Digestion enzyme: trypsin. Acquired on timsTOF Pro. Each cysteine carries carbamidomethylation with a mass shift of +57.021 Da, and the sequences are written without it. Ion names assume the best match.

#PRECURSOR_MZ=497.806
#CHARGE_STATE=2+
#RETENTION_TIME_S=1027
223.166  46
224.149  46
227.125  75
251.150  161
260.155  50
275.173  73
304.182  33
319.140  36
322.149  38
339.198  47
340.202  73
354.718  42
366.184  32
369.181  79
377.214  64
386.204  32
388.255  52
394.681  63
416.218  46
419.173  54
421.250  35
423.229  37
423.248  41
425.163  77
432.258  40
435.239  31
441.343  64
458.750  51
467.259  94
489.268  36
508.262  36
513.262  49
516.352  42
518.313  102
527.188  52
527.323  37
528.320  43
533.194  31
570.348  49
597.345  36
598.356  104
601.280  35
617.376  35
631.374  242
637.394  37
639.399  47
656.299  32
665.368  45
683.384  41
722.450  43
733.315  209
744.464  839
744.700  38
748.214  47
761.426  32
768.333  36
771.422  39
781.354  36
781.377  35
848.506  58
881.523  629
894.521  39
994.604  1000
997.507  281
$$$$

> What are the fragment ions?
- 251.150: b2
- 275.173: y3
- 304.182: b5^2
- 388.255: y4
- 432.258: y8-H2O^2
- 516.352: y5
- 631.374: y6
- 744.464: y7
- 848.506: b8
- 881.523: y8
- 994.604: p

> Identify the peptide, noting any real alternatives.
1. LHLDKLGAK (99%)

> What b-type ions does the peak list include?
b2, b5 and b8.

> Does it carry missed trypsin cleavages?
The enzyme failed to cut after K5, giving a count of 1.

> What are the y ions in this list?
y3, y4, y5, y6, y7 and y8.

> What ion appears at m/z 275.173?
The peak at m/z 275.173 comes from y3, that is, the last 3 residues (GAK), charge 1+.